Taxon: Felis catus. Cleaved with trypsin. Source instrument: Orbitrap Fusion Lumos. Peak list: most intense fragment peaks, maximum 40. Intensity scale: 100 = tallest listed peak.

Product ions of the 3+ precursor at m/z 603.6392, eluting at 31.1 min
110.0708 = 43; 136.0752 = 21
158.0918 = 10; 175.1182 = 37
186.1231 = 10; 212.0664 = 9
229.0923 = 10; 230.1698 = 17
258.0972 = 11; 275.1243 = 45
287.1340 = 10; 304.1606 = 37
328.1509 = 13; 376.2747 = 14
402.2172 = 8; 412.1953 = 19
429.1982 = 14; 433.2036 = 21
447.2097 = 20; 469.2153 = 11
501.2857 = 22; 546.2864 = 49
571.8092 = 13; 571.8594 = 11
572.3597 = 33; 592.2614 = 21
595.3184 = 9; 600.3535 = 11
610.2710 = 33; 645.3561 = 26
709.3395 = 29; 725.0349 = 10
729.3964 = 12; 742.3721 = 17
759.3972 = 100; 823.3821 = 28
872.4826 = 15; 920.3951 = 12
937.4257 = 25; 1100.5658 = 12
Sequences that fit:
- HHATYVNNLNVLEER (high)
Molecular formula: C78H121N25O25
Calculated monoisotopic mass: 1807.8965 Da
Backbone bonds with an ion: 12 of 14
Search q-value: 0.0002
Protein's organism: Felis catus
Peak assignments: 175.12 [y1] | 304.16 [y2] | 433.20 [y3] | 546.29 [y4] | 645.36 [y5] | 759.40 [y6] | 872.48 [y7] | 1100.57 [y9] | 275.12 [b2] | 447.21 [b4] | 610.27 [b5] | 709.34 [b6] | 823.38 [b7] | 412.20 [b7^2] | 937.43 [b8] | 469.22 [b8^2] | 158.09 [y1-17] | 287.13 [y2-17] | 742.37 [y6-17] | 328.15 [b3-18] | 429.20 [b4-18] | 592.26 [b5-18] | 920.40 [b8-17] | 229.09 [int NN] | 110.07 [H immonium] | 136.08 [Y immonium]